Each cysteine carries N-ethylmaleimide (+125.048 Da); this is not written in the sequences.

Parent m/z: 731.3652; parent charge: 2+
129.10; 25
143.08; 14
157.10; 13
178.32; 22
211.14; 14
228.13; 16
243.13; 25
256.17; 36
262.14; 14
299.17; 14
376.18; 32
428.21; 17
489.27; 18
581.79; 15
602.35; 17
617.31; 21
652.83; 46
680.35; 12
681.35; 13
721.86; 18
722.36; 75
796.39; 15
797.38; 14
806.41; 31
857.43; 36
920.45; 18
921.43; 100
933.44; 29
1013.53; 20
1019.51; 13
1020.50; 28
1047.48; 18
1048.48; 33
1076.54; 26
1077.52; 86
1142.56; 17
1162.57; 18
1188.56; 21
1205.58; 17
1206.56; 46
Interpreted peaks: 262.14: y2 +DK, 376.18: y3 +N, 489.27: y4 +L, 602.35: y5 +L, 806.41: y7 +GM[+15.9949], 921.43: y8 +N[+0.9840], 1020.50: y9 +V, 1077.52: y10 +G, 1206.56: y11 +E, 143.08: b2 +AA, 256.17: b3 +I, 129.10: y1-18, 857.43: y8-64, 1013.53: y10-64, 1142.56: y11-64, 1188.56: y11-18, 796.39: b9-64, 722.36: precursor-18^2, 157.10: internal-GV, 228.13: internal-LN, 243.13: internal-IE
Call: AAIEGVN[+0.9840]GM[+15.9949]LLNDK (secure, 98%)
Molecular formula: C61H104N16O23S; Intensity explained: 64%; Bonds covered: 10 of 13; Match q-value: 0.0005; Order not shown by the fragments: G8-M9, D13-K14

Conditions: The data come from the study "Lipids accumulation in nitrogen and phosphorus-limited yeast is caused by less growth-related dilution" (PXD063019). Organisms in this study: Yarrowia lipolytica and Rhodotorula toruloides. Experimental condition: strain: IFO0880; material: cells; method: label-free data-dependent acquisition, Orbitrap Fusion Lumos. Cleavage enzyme: trypsin. Fragmented using HCD.